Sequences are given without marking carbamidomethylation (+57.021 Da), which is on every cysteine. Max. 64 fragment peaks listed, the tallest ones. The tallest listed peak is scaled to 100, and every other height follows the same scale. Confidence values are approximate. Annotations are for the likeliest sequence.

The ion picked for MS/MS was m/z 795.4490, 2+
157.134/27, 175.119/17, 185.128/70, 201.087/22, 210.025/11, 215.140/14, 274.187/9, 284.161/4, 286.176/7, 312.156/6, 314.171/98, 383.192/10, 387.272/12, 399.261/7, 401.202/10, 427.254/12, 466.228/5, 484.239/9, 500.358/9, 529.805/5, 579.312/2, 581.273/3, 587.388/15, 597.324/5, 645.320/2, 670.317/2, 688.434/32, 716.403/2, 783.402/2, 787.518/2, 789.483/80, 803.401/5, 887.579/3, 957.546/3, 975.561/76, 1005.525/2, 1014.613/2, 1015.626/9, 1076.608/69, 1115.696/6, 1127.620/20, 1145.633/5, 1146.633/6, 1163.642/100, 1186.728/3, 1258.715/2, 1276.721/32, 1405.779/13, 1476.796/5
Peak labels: 175.12 is y1 +R, 274.19 is y2 +V, 387.27 is y3 +L, 500.36 is y4 +L, 587.39 is y5 +S, 688.43 is y6 +T, 789.48 is y7 +T, 975.56 is y8 +W, 1076.61 is y9 +T, 1163.64 is y10 +S, 1276.72 is y11 +L, 1405.78 is y12 +E, 1476.80 is y13 +A, 185.13 is b2 +IA, 314.17 is b3 +E, 427.25 is b4 +L, 957.55 is y8-H2O, 529.81 is y9-H2O(2+), 1145.63 is y10-H2O, 1258.72 is y11-H2O, 597.32 is b6-H2O, 783.40 is b7-H2O, 157.13 is a2, 286.18 is a3, 399.26 is a4, 201.09 is internal AE, 401.20 is internal AELS, 1146.63 is y10-H2O 13C
Proposed peptide: IAELSTWTTSLLVR 99%
PTMs: none | Chemical formula: C72H120N18O22 | Theoretical neutral mass: 1588.8825 Da | Mass error: +0.6 ppm | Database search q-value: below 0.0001 | Observed mass: 1588.883 Da | Order not shown by the fragments: none

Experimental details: The sample originates from Caenorhabditis elegans. Conditions of this sample: material: whole worms; extract: tryptic digest of worm lysate. The proteins were cleaved with trypsin. What were the spectra measured on? Q Exactive.